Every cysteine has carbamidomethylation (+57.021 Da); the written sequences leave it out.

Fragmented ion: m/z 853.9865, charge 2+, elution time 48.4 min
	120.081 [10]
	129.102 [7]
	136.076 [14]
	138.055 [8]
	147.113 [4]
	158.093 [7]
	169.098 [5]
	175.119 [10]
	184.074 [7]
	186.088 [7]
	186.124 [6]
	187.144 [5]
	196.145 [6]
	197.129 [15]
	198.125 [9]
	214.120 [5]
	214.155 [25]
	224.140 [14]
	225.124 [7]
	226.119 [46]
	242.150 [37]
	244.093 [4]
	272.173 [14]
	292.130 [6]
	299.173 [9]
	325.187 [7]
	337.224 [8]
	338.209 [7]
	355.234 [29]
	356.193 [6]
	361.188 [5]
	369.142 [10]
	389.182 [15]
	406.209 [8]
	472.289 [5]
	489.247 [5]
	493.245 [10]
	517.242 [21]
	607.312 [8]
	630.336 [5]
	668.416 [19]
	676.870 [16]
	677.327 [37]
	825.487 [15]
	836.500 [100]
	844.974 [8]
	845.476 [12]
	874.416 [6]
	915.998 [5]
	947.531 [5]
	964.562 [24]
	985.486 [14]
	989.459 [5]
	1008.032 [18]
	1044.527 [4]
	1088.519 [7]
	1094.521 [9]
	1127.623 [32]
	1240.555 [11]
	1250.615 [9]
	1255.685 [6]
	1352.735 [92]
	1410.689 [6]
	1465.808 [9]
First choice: QLLPQYQPAPVTVPR
Confidence in the match: 99%
Other contenders: nothing close
Modified residues: none; Mass error: +4.0 ppm; Intensity explained: 68%; Cleavages seen: 10 of 14; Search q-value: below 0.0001; Precursor neutral mass: 1705.958 Da; Stretches of unproven order: Q1-L2, P8-A9, P10-V11, T12-V13
Marked peaks:
	120.081 [10] (n/a)
	129.102 [7] (n/a)
	136.076 [14] (Y immonium)
	138.055 [8] (n/a)
	147.113 [4] (n/a)
	158.093 [7] (y1-NH3)
	169.098 [5] (internal PA)
	175.119 [10] (y1)
	184.074 [7] (n/a)
	186.088 [7] (n/a)
	186.124 [6] (n/a)
	187.144 [5] (n/a)
	196.145 [6] (n/a)
	197.129 [15] (internal PV)
	198.125 [9] (internal PQ-CO)
	214.120 [5] (n/a)
	214.155 [25] (a2)
	224.140 [14] (b2-H2O)
	225.124 [7] (b2-NH3)
	226.119 [46] (internal PQ)
	242.150 [37] (b2)
	244.093 [4] (n/a)
	272.173 [14] (y2)
	292.130 [6] (internal QY)
	299.173 [9] (n/a)
	325.187 [7] (n/a)
	337.224 [8] (b3-H2O)
	338.209 [7] (b3-NH3)
	355.234 [29] (b3)
	356.193 [6] (n/a)
	361.188 [5] (n/a)
	369.142 [10] (n/a)
	389.182 [15] (internal PQY)
	406.209 [8] (n/a)
	472.289 [5] (y4)
	489.247 [5] (n/a)
	493.245 [10] (n/a)
	517.242 [21] (internal PQYQ)
	607.312 [8] (n/a)
	630.336 [5] (n/a)
	668.416 [19] (y6)
	676.870 [16] (y12(2+))
	677.327 [37] (n/a)
	825.487 [15] (n/a)
	836.500 [100] (y8)
	844.974 [8] (prec-H2O(2+))
	845.476 [12] (prec-NH3(2+))
	874.416 [6] (n/a)
	915.998 [5] (n/a)
	947.531 [5] (y9-NH3)
	964.562 [24] (y9)
	985.486 [14] (n/a)
	989.459 [5] (n/a)
	1008.032 [18] (n/a)
	1044.527 [4] (n/a)
	1088.519 [7] (n/a)
	1094.521 [9] (n/a)
	1127.623 [32] (y10)
	1240.555 [11] (n/a)
	1250.615 [9] (n/a)
	1255.685 [6] (y11)
	1352.735 [92] (y12)
	1410.689 [6] (n/a)
	1465.808 [9] (y13)

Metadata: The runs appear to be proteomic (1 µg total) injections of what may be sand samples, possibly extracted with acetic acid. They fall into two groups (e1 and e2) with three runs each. For digestion, trypsin was used. Fragmentation: HCD.